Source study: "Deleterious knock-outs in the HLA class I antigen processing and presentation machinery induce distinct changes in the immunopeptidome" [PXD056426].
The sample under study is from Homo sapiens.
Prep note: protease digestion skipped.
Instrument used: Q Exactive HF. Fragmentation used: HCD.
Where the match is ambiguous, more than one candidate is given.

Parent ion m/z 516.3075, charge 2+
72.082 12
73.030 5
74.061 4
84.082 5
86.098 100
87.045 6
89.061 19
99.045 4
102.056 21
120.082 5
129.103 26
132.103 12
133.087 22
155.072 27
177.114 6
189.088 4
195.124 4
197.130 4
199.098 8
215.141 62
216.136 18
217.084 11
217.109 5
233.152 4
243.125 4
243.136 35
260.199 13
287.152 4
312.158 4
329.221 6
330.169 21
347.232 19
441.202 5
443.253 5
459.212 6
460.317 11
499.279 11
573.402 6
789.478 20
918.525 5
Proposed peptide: LESEIISKL
Certainty: very strong
Next best: none found
Modified residues: none
Formula: C46H82N10O16
Theoretical neutral mass: 1030.5910 Da
Error: +9.1 ppm
Backbone bonds with an ion: 8 of 8
Stretches of unproven order: none
Interpreted peaks:
- immonium K-17, 84.082
- immonium L/I, 86.098
- immonium E, 102.056
- y1, 132.103
- int(ES-28), 189.088
- a2, 215.141
- int(SK), 216.136
- int(ES), 217.084
- b2, 243.136
- y2, 260.199
- b3-18, 312.158
- y3-18, 329.221
- b3, 330.169
- y3, 347.232
- b4-18, 441.202
- int(SEII), 443.253
- b4, 459.212
- y4, 460.317
- y5, 573.402
- y7, 789.478
- y8, 918.525